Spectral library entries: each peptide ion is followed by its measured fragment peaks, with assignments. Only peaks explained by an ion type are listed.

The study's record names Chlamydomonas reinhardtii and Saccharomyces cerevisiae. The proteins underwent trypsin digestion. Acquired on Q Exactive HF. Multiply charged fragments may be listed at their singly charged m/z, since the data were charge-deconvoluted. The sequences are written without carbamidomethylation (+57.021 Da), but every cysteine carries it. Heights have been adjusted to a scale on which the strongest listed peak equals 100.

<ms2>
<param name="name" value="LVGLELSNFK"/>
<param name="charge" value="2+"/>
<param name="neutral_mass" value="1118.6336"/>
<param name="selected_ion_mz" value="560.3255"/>
<mz>84.045 84.081 86.097 102.055 120.081 129.102 130.087 143.118 147.113 171.113 173.129 183.113 185.165 201.124 213.160 215.140 243.134 270.180 294.182 300.157 408.224 495.261 608.340 737.385 907.488</mz>
<I>5 12 100 6 25 21 4 6 9 6 12 3 54 11 16 6 5 10 3 4 5 6 10 8 34</I>
<label>"imm. E-H2O" "imm. K-NH3" "imm. L/I" "imm. E" "imm. F" "y(1)-H2O" "y(1)-NH3" "int. GL-CO" "y(1)" "int. GL" "int. LS-CO" "int. LS-H2O" "a(2)" "int. LS" "b(2)" "int. LE-CO" "int. LE" "b(3)" "y(2)" "int. GLE" "y(3)" "y(4)" "y(5)" "y(6)" "y(8)"</label>
</ms2>
Confidence in the match: confident

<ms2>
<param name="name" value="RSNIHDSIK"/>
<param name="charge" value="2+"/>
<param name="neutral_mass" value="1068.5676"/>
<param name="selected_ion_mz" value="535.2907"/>
<mz>84.081 86.097 87.056 101.108 110.072 112.087 129.102 129.113 130.087 147.113 175.072 203.067 260.197 304.667 347.228 462.251 471.267 580.331 599.313 608.323 723.354 792.374 810.385 895.465 1069.577</mz>
<I>20 13 2 2 5 3 40 1 19 39 6 6 9 5 17 5 10 3 3 8 56 25 62 5 100</I>
<label>"imm. K-NH3" "imm. L/I" "imm. N" "imm. K" "imm. H" "imm. R-NH3" "y(1)-H2O" "a(1)" "y(1)-NH3" "y(1)" "int. DS-CO" "int. DS" "y(2)" "b(5)(2+)" "y(3)" "y(4)" "b(4)" "a(5)" "y(5)" "b(5)" "b(6)" "b(7)-H2O" "b(7)" "y(8)-H2O" "parent"</label>
</ms2>
Confidence in the match: confident

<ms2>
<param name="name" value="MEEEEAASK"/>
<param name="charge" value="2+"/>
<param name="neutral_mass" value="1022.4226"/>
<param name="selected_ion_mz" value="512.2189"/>
<mz>84.081 102.055 104.053 129.102 130.087 147.113 216.136 233.096 234.146 261.090 305.184 376.217 390.130 745.333 763.341 892.384</mz>
<I>23 20 100 53 18 27 11 74 27 29 12 17 11 12 53 23</I>
<label>"imm. K-NH3" "imm. E" "imm. M" "y(1)-H2O" "y(1)-NH3" "y(1)" "y(2)-H2O" "a(2)" "y(2)" "b(2)" "y(3)" "y(4)" "b(3)" "y(7)-H2O" "y(7)" "y(8)"</label>
</ms2>
Confidence in the match: confident

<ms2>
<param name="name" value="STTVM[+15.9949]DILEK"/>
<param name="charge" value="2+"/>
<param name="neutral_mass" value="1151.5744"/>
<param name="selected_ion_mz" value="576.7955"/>
<mz>84.045 84.081 86.097 102.055 129.102 130.087 147.113 161.092 171.077 189.088 258.142 272.124 276.153 389.234 700.382 764.385 964.489</mz>
<I>12 26 100 16 63 19 39 24 13 17 11 16 8 8 14 23 7</I>
<label>"imm. E-H2O" "imm. K-NH3" "imm. L/I" "imm. E" "y(1)-H2O" "y(1)-NH3" "y(1)" "a(2)" "b(2)-H2O" "b(2)" "y(2)-H2O" "b(3)-H2O" "y(2)" "y(3)" "y(6)-CH4SO" "y(6)" "y(8)"</label>
</ms2>
Confidence in the match: confident

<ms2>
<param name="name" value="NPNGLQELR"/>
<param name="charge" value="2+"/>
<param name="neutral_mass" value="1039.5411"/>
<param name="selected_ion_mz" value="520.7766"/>
<mz>175.119 195.076 212.103 288.203 309.119 366.139 417.246 511.775 528.279 545.305 658.387 715.410 812.424 829.453 909.483 926.506</mz>
<I>37 23 26 38 13 11 31 10 14 52 16 100 22 49 22 77</I>
<label>"y(1)" "b(2)-NH3" "b(2)" "y(2)" "b(3)-NH3" "b(4)-NH3" "y(3)" "parent-H2O(2+)" "y(4)-NH3" "y(4)" "y(5)" "y(6)" "y(7)-NH3" "y(7)" "y(8)-NH3" "y(8)"</label>
</ms2>
Confidence in the match: confident